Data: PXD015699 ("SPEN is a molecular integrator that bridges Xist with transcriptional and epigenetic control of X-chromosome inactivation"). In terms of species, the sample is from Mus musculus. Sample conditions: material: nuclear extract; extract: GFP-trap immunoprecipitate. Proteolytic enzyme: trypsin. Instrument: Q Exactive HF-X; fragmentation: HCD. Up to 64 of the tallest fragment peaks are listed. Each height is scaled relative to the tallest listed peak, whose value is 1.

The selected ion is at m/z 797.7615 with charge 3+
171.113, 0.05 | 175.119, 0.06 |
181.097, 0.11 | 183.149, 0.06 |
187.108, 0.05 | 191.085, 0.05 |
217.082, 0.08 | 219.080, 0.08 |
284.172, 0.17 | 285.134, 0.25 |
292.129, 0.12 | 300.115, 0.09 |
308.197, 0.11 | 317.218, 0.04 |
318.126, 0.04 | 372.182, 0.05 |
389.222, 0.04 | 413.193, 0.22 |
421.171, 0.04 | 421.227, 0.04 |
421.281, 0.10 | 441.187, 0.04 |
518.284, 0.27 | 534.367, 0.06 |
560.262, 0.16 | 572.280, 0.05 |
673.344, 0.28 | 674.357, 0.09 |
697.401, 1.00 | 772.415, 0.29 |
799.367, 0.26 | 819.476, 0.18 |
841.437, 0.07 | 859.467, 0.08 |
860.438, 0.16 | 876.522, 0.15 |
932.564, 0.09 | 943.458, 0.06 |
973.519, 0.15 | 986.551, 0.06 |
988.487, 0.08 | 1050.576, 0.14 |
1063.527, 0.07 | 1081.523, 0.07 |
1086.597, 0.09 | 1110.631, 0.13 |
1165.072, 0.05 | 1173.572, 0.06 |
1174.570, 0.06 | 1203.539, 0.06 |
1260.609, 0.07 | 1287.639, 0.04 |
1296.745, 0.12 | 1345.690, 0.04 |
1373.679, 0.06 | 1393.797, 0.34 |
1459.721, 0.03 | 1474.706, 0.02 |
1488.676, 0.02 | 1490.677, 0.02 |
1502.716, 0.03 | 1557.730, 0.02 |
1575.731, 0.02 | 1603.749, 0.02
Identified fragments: b2 (292.129), y3 (317.218), b3 (421.171), y7 (819.476), b15(2+) (860.438), y8 (932.564), y9-NH3 (986.551), y19(2+) (1050.576), b10 (1173.572), b10 M+1 (1174.570), b11 (1260.609), b13 (1459.721)
Proposed sequence: YQEVVRPDVSSQAIFQNLGIK
Confidence in the match: 0.90
Lower-ranked matches: none found
Modifications: none
Monoisotopic mass: 2390.2594 Da
Bond coverage: 8 of 20
Protein: Dimethyladenosine transferase 2, mitochondrial (Tfb2m, Q3TL26)
Protein positions: 157-177
Species: Mus musculus
Measured neutral mass: 2390.263 Da
Likely also present: FHQFLVSETESGNISRQEAVSMIPPLLLNVEPHHK, charge 5, m/z 797.61; its peaks: y2 (284.172), b2 (285.134), b3 (413.193), y3 (421.227), y4 (518.284), b4 (560.262), b5 (673.344), b6 (772.415), y8 (973.519), b8 (988.487), y11 (1296.745), y12 (1393.797)